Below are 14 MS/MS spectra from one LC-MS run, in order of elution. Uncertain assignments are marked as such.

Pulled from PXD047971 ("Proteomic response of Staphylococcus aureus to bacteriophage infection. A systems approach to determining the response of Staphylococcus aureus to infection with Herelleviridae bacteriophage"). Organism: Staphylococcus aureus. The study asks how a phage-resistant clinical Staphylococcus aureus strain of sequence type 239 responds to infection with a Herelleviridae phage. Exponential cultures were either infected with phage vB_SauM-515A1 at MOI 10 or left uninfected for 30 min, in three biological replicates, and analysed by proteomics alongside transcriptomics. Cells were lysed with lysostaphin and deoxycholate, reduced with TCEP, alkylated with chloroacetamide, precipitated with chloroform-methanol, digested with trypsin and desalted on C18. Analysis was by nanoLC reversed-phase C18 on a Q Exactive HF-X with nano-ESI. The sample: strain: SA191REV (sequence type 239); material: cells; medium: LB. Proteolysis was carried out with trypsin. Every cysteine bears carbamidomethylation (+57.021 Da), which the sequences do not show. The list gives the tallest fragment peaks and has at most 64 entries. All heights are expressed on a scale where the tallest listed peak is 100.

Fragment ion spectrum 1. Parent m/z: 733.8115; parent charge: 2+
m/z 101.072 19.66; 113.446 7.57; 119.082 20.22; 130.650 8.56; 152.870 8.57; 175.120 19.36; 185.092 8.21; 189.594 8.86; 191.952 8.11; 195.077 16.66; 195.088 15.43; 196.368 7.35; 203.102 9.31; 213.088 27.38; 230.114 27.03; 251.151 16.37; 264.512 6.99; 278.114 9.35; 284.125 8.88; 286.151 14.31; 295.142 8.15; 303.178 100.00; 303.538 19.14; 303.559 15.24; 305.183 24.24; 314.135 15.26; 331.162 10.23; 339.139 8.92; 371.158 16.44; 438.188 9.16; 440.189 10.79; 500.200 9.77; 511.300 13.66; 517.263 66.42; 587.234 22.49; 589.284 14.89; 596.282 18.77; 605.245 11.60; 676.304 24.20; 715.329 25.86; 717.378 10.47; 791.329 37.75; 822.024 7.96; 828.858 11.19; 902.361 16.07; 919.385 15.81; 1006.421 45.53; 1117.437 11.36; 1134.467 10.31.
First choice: ETTQSQDNSGDQR as its M+1 isotope - 99%
Observed mass: 1465.608 Da (M+1 peak)
Order not fixed by the main ion series: E1-Q4, N8-D11
Explained peaks: 101.072 = imm Q, 175.120 = y1, 203.102 = a2, 213.088 = b2-H2O, 286.151 = y2-NH3, 303.178 = y2, 314.135 = b3-H2O, 331.162 = internal TTQ, 676.304 = y6, 791.329 = y7, 902.361 = y8-NH3, 919.385 = y8, 1006.421 = y9

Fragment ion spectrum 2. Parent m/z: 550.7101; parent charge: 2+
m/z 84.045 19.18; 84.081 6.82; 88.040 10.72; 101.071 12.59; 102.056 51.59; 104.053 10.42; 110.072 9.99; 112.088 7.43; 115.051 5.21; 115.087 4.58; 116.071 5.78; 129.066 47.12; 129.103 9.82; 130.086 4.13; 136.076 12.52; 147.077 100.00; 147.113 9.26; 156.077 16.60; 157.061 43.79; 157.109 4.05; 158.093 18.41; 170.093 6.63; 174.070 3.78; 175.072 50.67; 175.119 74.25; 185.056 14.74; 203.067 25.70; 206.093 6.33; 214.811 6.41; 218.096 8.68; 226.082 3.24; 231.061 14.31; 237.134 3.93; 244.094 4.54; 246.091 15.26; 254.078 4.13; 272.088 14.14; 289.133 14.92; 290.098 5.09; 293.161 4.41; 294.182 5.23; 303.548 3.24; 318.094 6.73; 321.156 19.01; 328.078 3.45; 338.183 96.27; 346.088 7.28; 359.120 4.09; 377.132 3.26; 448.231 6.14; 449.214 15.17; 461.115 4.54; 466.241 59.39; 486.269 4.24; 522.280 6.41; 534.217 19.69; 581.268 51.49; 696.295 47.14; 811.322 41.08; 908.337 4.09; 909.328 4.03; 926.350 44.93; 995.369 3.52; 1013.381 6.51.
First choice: SSDDDDQYR - 99%
Observed mass: 1099.406 Da
Order not fixed by the main ion series: none
Explained peaks: 84.045 = imm Q-NH3, 88.040 = imm D, 101.071 = imm Q, 112.088 = imm R-NH3, 136.076 = imm Y, 147.077 = a2, 157.061 = b2-H2O, 157.109 = y1-H2O, 158.093 = y1-NH3, 175.072 = b2, 175.119 = y1, 185.056 = internal SD-H2O, 203.067 = internal SD, 231.061 = internal DD, 244.094 = internal DQ, 272.088 = b3-H2O, 290.098 = b3, 318.094 = internal SDD, 321.156 = y2-NH3, 338.183 = y2, 346.088 = internal DDD, 359.120 = internal DDQ, 448.231 = y3-H2O, 449.214 = y3-NH3, 461.115 = internal DDDD, 466.241 = y3, 581.268 = y4, 696.295 = y5, 811.322 = y6, 908.337 = y7-H2O, 909.328 = y7-NH3, 926.350 = y7, 995.369 = y8-H2O, 1013.381 = y8

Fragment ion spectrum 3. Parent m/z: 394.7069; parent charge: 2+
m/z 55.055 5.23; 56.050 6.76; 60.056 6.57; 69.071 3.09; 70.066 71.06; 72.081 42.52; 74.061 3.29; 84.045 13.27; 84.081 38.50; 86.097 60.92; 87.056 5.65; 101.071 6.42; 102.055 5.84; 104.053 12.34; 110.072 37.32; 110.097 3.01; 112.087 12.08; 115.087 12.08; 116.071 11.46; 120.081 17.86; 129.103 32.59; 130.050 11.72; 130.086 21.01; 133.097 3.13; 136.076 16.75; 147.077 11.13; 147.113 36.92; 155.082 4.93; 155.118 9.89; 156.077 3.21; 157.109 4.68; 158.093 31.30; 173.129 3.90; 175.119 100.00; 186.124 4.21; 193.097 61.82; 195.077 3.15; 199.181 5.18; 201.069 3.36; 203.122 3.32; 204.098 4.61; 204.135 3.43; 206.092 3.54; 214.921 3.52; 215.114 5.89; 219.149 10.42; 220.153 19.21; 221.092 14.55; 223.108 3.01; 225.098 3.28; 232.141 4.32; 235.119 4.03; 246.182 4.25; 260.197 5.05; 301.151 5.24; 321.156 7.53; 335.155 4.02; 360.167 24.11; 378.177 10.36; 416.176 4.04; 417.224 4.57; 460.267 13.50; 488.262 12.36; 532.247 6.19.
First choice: unknown
Observed mass: 787.399 Da

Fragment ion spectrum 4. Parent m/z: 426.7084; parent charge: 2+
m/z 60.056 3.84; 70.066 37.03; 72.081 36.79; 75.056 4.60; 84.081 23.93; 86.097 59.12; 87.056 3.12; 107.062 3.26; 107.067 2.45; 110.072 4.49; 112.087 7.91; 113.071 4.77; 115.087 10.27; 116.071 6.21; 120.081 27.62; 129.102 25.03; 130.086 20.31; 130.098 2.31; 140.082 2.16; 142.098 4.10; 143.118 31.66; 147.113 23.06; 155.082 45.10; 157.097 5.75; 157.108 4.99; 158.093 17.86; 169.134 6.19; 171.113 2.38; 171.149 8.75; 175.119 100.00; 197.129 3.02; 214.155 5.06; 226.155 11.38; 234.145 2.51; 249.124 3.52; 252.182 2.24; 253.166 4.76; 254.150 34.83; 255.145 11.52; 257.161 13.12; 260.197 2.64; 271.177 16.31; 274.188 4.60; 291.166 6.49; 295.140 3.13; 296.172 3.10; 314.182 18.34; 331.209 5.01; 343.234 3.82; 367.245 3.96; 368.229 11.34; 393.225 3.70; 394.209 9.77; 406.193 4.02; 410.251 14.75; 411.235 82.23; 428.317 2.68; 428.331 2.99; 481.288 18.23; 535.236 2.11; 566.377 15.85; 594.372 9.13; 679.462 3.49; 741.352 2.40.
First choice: GIFEDGSK - 85%
Observed mass: 851.402 Da
Order not fixed by the main ion series: G1-I2
Explained peaks: 84.081 = imm K-NH3, 86.097 = imm L/I, 120.081 = imm F, 129.102 = y1-H2O, 130.086 = y1-NH3, 143.118 = a2, 147.113 = y1, 171.113 = b2, 234.145 = y2, 291.166 = y3, 406.193 = y4, 535.236 = y5

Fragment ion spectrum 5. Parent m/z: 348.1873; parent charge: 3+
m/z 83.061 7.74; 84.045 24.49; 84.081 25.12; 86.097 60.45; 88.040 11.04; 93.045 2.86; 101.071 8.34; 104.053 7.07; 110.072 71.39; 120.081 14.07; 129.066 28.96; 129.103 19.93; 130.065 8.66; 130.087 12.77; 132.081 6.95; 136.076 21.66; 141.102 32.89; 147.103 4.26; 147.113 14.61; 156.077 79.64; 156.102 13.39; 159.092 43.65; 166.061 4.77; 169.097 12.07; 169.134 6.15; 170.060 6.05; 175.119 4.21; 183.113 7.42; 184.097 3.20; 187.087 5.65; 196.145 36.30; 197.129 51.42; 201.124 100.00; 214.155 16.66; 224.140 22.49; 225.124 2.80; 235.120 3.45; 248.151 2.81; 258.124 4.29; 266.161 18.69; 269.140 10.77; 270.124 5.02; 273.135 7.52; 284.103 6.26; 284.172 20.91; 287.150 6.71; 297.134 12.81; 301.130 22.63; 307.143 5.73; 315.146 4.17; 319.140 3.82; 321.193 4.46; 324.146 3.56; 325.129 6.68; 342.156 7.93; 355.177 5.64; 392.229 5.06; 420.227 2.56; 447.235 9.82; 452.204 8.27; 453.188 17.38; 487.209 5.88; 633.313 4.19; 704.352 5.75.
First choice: QIPAWYHK - 95%
Organism: Staphylococcus aureus
Observed mass: 1041.540 Da
Order not fixed by the main ion series: Q1-P3
Explained peaks: 84.045 = imm Q-NH3, 84.081 = imm K-NH3, 86.097 = imm L/I, 101.071 = a1, 110.072 = imm H, 129.103 = y1-H2O, 130.087 = y1-NH3, 136.076 = imm Y, 147.113 = y1, 159.092 = imm W, 214.155 = a2, 224.140 = b2-H2O, 225.124 = b2-NH3, 266.161 = y2-H2O, 284.172 = y2, 321.193 = b3-H2O, 355.177 = internal PAW, 392.229 = b4-H2O, 447.235 = y3, 487.209 = internal WYH, 633.313 = y4, 704.352 = y5

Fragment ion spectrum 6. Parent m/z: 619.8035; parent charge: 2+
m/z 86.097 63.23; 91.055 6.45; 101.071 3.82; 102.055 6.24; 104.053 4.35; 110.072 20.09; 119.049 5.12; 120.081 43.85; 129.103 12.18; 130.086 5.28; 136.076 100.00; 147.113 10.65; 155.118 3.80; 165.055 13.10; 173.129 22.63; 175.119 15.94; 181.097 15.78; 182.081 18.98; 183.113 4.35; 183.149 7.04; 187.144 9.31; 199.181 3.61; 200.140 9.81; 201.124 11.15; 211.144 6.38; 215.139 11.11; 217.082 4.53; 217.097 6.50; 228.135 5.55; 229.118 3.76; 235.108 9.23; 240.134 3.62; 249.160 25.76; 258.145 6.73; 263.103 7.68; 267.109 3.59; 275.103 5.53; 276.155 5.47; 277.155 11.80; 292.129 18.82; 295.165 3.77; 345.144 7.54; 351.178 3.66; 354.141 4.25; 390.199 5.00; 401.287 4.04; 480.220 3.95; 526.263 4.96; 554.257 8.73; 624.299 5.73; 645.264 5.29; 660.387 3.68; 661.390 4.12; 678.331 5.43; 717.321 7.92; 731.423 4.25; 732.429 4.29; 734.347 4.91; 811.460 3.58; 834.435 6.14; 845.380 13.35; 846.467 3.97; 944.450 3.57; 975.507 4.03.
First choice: SLSEHYQVLY - 75%
Observed mass: 1237.592 Da
Explained peaks: 86.097 = imm L/I, 101.071 = imm Q, 102.055 = imm E, 110.072 = imm H, 136.076 = imm Y, 173.129 = a2, 182.081 = y1, 183.113 = b2-H2O, 200.140 = internal QV-CO, 201.124 = b2, 217.082 = internal SE, 228.135 = internal QV, 267.109 = internal EH, 277.155 = y2-H2O, 292.129 = internal YQ, 295.165 = y2, 354.141 = internal SEH, 526.263 = a5, 554.257 = b5, 717.321 = b6, 845.380 = b7, 944.450 = b8

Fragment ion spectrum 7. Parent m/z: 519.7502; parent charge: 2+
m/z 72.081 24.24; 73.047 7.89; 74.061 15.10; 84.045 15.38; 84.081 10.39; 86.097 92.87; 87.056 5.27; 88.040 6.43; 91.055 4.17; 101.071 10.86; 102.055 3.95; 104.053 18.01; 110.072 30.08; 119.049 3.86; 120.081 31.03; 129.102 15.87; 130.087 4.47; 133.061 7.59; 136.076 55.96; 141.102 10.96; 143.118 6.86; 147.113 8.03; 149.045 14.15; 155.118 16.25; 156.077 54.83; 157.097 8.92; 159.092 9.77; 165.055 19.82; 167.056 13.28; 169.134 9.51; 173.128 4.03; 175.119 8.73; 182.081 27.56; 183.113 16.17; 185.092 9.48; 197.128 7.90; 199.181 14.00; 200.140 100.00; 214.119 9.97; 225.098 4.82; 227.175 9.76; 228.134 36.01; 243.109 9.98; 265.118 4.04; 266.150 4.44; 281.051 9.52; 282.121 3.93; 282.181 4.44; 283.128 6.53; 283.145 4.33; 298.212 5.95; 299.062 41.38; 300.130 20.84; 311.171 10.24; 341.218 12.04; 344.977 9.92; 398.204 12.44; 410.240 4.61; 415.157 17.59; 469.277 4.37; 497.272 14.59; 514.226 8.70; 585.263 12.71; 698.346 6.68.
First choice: SPVNVMQTY - 85%
Observed mass: 1037.486 Da
Order not fixed by the main ion series: S1-P2, V3-N4, M6-Q7
Explained peaks: 72.081 = imm V, 74.061 = imm T, 84.045 = imm Q-NH3, 87.056 = imm N, 101.071 = imm Q, 104.053 = imm M, 136.076 = imm Y, 157.097 = a2, 182.081 = y1, 185.092 = b2, 265.118 = y2-H2O, 266.150 = b3-H2O, 283.128 = y2, 398.204 = b4, 469.277 = a5, 497.272 = b5

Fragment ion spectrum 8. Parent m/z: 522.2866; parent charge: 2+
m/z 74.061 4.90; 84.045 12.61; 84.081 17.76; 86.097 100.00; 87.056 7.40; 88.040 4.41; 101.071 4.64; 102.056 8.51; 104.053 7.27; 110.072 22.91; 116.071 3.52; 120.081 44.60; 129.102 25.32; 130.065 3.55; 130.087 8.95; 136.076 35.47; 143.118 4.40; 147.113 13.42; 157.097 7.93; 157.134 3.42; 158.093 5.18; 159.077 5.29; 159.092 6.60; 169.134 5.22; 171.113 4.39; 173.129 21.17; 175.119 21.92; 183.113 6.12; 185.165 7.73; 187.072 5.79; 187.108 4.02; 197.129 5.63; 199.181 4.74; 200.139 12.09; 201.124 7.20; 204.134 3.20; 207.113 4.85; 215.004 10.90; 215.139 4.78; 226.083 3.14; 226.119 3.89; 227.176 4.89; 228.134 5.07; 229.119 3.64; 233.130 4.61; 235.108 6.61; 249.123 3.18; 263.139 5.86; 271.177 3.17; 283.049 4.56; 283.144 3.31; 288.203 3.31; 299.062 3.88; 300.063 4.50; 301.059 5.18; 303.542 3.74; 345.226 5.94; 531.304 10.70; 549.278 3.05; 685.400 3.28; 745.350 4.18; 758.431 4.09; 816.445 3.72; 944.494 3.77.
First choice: VGENLWGLR - 95%
Organism: Staphylococcus aureus
Observed mass: 1042.559 Da
Order not fixed by the main ion series: N4-L5
Explained peaks: 84.045 = imm E-H2O, 86.097 = imm L/I, 87.056 = imm N, 102.056 = imm E, 129.102 = a2, 157.097 = b2, 158.093 = y1-NH3, 159.092 = imm W, 175.119 = y1, 271.177 = y2-NH3, 288.203 = y2, 345.226 = y3, 531.304 = y4, 758.431 = y6, 944.494 = y8

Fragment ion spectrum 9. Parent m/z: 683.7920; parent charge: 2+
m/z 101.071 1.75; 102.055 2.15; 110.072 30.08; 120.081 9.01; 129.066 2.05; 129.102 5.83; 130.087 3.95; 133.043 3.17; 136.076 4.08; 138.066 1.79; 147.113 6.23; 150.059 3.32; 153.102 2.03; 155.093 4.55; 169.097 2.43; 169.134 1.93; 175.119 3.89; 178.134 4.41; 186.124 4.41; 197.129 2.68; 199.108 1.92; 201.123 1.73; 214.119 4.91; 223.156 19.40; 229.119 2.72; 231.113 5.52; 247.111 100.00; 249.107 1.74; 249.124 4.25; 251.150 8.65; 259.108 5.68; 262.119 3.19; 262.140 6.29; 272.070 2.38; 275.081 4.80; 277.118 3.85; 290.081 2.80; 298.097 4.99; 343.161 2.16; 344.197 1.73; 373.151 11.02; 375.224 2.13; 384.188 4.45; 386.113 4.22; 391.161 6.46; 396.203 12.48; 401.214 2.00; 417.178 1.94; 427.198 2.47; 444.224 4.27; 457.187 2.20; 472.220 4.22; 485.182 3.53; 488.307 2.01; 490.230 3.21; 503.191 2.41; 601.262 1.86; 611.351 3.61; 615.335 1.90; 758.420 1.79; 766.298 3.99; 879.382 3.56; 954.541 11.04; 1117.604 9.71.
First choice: EFNVECNVGAPM - 80%
Observed mass: 1365.569 Da
Explained peaks: 102.055 = a1, 120.081 = imm F, 133.043 = imm C(cam), 150.059 = y1, 247.111 = y2, 249.124 = a2, 259.108 = b2-H2O, 277.118 = b2, 343.161 = internal NVE, 373.151 = b3-H2O, 391.161 = b3, 472.220 = b4-H2O, 490.230 = b4, 503.191 = internal NVEC, 601.262 = b5-H2O

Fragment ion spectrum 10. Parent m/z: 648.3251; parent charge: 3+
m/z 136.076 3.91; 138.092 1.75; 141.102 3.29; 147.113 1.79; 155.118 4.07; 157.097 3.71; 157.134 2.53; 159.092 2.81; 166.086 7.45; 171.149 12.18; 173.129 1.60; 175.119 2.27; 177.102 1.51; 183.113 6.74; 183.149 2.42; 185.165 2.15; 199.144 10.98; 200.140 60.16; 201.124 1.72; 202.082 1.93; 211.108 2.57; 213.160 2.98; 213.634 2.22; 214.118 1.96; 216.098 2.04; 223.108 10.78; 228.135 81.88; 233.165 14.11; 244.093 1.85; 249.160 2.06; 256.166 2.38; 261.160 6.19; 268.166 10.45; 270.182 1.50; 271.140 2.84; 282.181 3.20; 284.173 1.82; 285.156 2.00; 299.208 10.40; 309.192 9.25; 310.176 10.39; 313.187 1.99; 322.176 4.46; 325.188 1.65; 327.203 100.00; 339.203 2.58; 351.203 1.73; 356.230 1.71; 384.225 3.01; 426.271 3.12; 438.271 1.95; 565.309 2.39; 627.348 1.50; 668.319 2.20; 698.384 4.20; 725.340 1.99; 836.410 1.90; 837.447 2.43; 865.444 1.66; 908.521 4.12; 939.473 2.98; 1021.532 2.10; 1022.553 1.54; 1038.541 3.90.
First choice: LSQFMDQANPLAELTHK - 85%
Organism: Staphylococcus aureus
Observed mass: 1941.953 Da
Order not fixed by the main ion series: L1-S2, Q3-N9, P10-L11, E13-T15
Explained peaks: 147.113 = y1, 173.129 = a2, 183.113 = b2-H2O, 201.124 = b2, 284.173 = y2, 627.348 = y5, 698.384 = y6, 908.521 = y8

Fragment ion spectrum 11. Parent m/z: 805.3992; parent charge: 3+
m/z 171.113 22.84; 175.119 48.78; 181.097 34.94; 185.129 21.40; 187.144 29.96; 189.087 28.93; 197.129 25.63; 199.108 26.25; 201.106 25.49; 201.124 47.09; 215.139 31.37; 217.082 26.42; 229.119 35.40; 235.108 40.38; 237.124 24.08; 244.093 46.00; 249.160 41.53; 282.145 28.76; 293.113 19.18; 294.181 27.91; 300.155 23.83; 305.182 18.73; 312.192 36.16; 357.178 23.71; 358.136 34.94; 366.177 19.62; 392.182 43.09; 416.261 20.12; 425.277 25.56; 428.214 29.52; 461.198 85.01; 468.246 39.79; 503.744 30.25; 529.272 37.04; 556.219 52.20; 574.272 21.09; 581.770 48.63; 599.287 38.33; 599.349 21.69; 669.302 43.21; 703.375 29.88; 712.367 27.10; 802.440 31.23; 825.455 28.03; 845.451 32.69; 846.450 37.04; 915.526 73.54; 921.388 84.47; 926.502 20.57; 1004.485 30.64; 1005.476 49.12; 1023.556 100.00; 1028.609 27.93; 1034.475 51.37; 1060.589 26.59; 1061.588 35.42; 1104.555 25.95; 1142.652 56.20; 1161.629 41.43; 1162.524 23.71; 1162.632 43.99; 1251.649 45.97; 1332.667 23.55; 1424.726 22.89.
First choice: DTMAHIHDIQPMPTLLMYGTK as its M+1 isotope - 99%
Observed mass: 2413.176 Da (M+1 peak)
Order not fixed by the main ion series: D1-T2, M3-H5, H7-D8, P11-M12, G19-K21
Explained peaks: 189.087 = a2, 217.082 = b2, 294.181 = internal PTL-H2O, 305.182 = y3, 312.192 = internal PTL, 357.178 = internal DIQ, 366.177 = internal IHD, 425.277 = internal PTLL, 461.198 = b8²⁺, 468.246 = y4, 556.219 = b5, 581.770 = b10²⁺, 599.287 = y5, 669.302 = b6, 712.367 = y6, 825.455 = y7, 921.388 = b8, 926.502 = y8, 1023.556 = y9, 1034.475 = b9, 1162.524 = b10, 1251.649 = y11

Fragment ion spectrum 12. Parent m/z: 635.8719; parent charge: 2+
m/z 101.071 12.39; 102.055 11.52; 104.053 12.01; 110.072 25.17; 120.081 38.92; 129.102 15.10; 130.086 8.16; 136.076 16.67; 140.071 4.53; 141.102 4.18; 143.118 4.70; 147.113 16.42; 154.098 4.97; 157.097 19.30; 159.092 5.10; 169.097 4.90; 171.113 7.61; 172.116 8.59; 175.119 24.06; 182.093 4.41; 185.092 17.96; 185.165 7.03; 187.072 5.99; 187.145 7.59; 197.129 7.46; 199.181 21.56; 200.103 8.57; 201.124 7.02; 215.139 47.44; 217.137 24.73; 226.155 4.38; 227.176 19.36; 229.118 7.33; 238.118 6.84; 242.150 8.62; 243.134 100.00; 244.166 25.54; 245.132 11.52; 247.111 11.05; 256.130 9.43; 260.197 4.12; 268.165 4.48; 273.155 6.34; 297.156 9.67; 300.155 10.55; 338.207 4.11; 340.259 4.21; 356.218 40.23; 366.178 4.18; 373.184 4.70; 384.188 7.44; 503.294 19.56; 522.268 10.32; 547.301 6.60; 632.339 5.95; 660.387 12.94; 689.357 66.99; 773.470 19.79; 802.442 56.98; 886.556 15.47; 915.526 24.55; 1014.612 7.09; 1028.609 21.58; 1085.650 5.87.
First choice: SPAQIILMIQR as its M+1 isotope - 99%
Observed mass: 1269.729 Da (M+1 peak)
Order not fixed by the main ion series: S1-P2, M8-Q10
Explained peaks: 101.071 = imm Q, 104.053 = imm M, 157.097 = a2, 175.119 = y1, 185.092 = b2, 238.118 = b3-H2O, 256.130 = b3, 366.178 = b4-H2O, 384.188 = b4, 547.301 = y4, 660.387 = y5, 773.470 = y6, 886.556 = y7, 1014.612 = y8, 1085.650 = y9

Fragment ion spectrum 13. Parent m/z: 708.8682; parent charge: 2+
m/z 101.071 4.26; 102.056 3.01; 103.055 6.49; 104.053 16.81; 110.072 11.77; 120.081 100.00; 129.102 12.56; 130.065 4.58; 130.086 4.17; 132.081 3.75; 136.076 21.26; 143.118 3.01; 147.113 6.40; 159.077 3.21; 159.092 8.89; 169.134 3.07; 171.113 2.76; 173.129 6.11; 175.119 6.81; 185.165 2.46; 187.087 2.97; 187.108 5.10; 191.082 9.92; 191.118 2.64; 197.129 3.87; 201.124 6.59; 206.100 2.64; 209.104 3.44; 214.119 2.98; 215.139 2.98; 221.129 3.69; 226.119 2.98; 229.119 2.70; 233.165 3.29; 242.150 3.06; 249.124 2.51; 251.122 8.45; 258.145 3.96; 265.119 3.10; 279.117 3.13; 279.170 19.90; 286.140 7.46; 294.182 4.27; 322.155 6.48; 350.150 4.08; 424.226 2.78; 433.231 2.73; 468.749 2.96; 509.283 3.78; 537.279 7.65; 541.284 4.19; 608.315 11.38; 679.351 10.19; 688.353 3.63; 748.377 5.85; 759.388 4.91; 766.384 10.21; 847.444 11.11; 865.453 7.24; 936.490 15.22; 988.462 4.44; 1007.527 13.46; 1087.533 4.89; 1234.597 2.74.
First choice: SALQHAASVAAMFL - 99%
Observed mass: 1415.722 Da
Order not fixed by the main ion series: S1-A2, L3-H5, F13-L14
Explained peaks: 101.071 = imm Q, 104.053 = imm M, 110.072 = imm H, 120.081 = imm F, 143.118 = internal VA-CO, 159.077 = b2, 171.113 = internal VA, 187.108 = internal SV, 209.104 = internal HA, 242.150 = internal LQ, 251.122 = internal MF-CO, 258.145 = internal ASV, 279.117 = internal MF, 279.170 = y2, 424.226 = b9-H2O²⁺, 433.231 = b9²⁺, 468.749 = b10²⁺, 509.283 = a5, 537.279 = b5, 608.315 = b6, 679.351 = b7, 748.377 = b8-H2O, 766.384 = b8, 847.444 = b9-H2O, 865.453 = b9, 936.490 = b10, 1007.527 = b11

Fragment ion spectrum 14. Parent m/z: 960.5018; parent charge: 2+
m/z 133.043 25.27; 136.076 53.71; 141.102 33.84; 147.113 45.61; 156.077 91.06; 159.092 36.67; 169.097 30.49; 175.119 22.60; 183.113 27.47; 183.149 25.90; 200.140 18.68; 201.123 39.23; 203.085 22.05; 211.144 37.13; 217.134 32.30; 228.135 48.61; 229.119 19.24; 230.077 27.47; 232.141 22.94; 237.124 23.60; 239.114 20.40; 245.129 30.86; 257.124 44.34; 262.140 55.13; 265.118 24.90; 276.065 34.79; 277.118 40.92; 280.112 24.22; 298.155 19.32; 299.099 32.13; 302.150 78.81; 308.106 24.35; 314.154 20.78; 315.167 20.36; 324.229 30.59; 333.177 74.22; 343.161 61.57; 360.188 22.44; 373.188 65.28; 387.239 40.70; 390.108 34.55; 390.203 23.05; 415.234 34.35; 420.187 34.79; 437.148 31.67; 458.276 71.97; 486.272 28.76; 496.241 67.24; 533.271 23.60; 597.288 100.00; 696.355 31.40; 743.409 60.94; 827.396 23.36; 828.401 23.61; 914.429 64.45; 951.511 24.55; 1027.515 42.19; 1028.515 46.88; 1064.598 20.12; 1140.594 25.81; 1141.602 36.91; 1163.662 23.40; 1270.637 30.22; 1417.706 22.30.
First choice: APFGIVGSETAFPLLYTH - 90%
Organism: Staphylococcus aureus
Observed mass: 1918.989 Da
Order not fixed by the main ion series: A1-P2, F3-G4, V6-F12, P13-L14
Explained peaks: 136.076 = imm Y, 141.102 = a2, 156.077 = y1, 169.097 = b2, 239.114 = y2-H2O, 257.124 = y2, 298.155 = b3-H2O, 302.150 = internal PFG, 324.229 = internal PLL, 373.188 = b4, 415.234 = internal PFGI, 420.187 = y3, 458.276 = a5, 486.272 = b5, 533.271 = y4, 743.409 = y6